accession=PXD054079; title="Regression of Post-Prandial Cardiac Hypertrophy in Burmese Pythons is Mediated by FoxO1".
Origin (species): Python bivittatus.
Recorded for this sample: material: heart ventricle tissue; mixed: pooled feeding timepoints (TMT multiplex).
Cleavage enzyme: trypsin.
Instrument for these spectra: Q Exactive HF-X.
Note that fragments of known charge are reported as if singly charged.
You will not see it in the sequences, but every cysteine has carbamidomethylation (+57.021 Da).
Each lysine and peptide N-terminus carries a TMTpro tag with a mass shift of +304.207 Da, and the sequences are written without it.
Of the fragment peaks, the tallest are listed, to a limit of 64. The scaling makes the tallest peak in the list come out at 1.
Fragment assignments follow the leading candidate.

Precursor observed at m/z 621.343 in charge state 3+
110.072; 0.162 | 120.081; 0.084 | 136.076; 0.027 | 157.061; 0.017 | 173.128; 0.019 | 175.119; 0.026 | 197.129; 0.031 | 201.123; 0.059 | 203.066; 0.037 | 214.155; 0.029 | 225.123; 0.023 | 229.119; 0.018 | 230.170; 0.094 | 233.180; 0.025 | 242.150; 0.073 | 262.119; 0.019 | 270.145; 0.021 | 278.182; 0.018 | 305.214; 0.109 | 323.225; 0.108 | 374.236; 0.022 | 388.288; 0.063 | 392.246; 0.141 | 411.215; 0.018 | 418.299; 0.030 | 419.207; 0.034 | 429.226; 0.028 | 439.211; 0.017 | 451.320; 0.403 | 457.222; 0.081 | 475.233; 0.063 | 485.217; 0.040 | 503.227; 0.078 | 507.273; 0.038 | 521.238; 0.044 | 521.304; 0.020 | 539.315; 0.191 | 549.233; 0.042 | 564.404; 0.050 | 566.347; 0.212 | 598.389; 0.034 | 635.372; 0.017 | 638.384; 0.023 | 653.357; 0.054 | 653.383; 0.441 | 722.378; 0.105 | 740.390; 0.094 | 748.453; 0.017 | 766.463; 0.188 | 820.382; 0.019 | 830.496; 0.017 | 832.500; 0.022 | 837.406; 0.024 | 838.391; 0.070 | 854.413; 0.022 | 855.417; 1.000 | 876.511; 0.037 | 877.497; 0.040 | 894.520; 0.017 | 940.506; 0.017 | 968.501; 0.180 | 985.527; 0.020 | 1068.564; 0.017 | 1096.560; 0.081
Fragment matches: y1 (451.320) | y2 (566.347) | y3 (653.383) | y4 (766.463) | y5 (894.520) | b1 (392.246) | b2 (539.315) | b3 (653.357) | b4 (740.390) | b5 (855.417) | b6 (968.501) | b7 (1096.560) | y3-H2O (635.372) | y4-H2O (748.453) | y5-H2O (876.511) | y5-NH3 (877.497) | b2-H2O (521.304) | b4-H2O (722.378) | b5-H2O (837.406) | b5-NH3 (838.391) | a6 (940.506) | a7 (1068.564) | LS-CO internal (173.128) | LS internal (201.123) | SD internal (203.066) | LQ-CO internal (214.155) | DL internal (229.119) | LQ internal (242.150) | FN internal (262.119) | immonium F (120.081) | cleaved tag (305.214)
Call: SFNSDLQLSDK (99%)
PTMs: only the fixed ones; Calculated monoisotopic mass: 1861.0078 Da; Intensity explained: 74%; Protein's organism: Python bivittatus; Precursor neutral mass: 1861.007 Da